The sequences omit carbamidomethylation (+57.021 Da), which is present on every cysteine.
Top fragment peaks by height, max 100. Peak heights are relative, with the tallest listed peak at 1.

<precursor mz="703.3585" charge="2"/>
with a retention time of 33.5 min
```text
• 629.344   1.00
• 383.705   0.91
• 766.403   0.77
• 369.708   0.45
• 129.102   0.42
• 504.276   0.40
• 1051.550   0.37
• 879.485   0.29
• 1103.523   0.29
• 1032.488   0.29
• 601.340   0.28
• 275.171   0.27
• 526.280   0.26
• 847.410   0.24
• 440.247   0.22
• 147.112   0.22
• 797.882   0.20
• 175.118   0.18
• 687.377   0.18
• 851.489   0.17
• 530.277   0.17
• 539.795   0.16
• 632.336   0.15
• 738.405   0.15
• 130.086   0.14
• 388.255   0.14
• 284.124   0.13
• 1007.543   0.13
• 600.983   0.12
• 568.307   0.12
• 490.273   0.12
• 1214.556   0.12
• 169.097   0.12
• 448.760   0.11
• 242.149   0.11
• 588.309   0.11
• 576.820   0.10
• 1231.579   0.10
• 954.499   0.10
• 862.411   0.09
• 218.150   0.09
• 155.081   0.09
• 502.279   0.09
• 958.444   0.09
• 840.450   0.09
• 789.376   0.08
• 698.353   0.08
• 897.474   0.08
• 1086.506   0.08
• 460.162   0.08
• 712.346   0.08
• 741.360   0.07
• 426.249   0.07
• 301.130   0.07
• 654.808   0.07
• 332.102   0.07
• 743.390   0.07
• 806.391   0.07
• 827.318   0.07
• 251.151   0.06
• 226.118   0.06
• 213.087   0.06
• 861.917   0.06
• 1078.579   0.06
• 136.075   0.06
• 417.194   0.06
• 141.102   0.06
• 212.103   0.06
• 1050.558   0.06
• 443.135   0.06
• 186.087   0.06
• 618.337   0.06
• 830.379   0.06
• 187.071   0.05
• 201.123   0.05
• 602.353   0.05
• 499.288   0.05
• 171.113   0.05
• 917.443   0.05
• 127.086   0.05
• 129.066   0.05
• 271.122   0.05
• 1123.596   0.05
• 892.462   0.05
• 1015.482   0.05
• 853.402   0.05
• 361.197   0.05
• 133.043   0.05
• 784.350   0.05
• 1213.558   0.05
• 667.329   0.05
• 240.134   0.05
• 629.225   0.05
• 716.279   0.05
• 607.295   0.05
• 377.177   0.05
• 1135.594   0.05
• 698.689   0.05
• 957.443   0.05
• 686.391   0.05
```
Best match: DAPAPGGPGPVLSDR (good)
Modifications: none; Calculated monoisotopic mass: 1404.6997 Da; Precursor error: +1.9 ppm; Protein's organism: Mus musculus; Residues whose order the peaks leave open: D1-A2, P10-L12, S13-D14
What each peak is:
y1: 175.118
y3: 377.177
y6: 686.391
y7: 743.390
y8: 840.450
y9: 897.474
y10: 954.499
y11: 1051.550
y11^2: 526.280
b2: 187.071
b3: 284.124
b14: 1231.579

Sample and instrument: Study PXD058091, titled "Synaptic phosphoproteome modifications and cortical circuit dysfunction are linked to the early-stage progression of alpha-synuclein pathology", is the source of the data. Species of origin: Mus musculus. Digest: trypsin. Fragment spectra were generated by HCD and measured on Orbitrap Fusion Lumos.